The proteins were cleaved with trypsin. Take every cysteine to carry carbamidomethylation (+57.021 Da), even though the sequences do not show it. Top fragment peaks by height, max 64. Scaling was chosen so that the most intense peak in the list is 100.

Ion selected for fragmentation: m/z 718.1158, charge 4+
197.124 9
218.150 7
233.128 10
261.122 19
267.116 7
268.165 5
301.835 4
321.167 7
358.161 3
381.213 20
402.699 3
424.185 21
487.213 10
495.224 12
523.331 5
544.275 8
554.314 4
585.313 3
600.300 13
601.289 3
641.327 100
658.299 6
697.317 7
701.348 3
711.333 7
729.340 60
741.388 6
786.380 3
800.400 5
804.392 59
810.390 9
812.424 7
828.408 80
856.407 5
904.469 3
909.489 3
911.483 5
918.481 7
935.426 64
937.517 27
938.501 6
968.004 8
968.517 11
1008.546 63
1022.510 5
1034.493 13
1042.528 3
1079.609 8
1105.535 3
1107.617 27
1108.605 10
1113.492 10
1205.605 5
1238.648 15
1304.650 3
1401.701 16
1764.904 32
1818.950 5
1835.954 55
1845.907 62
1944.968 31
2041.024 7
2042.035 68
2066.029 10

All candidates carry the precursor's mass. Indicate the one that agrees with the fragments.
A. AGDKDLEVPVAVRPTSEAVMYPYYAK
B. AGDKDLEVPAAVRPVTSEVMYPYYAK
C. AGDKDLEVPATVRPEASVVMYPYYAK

A, that is, AGDKDLEVPVAVRPTSEAVMYPYYAK.

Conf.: 99%
Interpreted peaks: 641.327 is y5; 828.408 is b8; 2042.035 is y18; 935.426 is y7; 1845.907 is y16; 729.340 is b7; 804.392 is y6; 1835.954 is b18; 1764.904 is b17; 1944.968 is y17; 424.185 is internal-YPY; 381.213 is y3; 261.122 is internal-YP; 600.300 is b6; 1034.493 is y8; 495.224 is internal-PYYA; 2066.029 is b20; 233.128 is internal-YP-CO; 487.213 is b5; 810.390 is b8-H2O; 968.004 is b19++; 544.275 is y4; 218.150 is y2; 711.333 is b7-H2O; 321.167 is y5++; 918.481 is b18++; 523.331 is internal-PVAVR; 268.165 is internal-PVA; 701.348 is a7; 358.161 is internal-DLE; 402.699 is y6++; 1105.535 is y9